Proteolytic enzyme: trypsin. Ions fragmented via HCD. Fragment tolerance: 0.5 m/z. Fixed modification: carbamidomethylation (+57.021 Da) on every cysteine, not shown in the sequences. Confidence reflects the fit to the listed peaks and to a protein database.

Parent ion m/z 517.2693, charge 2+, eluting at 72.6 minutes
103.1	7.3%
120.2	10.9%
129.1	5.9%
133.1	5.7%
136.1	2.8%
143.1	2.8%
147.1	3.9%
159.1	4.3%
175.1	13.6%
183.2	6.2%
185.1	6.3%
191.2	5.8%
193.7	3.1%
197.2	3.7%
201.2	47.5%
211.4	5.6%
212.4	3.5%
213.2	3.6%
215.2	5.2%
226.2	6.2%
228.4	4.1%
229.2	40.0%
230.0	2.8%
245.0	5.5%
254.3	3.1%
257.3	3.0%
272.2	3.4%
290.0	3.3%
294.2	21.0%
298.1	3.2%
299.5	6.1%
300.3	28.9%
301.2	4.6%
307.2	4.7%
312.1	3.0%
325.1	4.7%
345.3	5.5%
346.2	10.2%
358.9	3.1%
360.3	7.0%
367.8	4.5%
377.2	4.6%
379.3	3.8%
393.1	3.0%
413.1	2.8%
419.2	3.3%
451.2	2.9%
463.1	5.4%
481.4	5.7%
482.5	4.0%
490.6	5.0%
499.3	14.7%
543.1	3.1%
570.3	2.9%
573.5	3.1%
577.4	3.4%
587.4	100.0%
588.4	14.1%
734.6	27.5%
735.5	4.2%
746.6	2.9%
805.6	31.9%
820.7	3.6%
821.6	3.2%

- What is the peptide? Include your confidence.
  DLAFPISDR (secure)

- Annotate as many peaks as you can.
  587.4 y5, 201.2 a2, 229.2 b2, 805.6 y7, 300.3 b3, 734.6 y6, 294.2 y5^2, 588.4 y5 iso1, 175.1 y1, 120.2 F immonium, 360.3 y3-NH3, 377.2 y3, 735.5 y6 iso1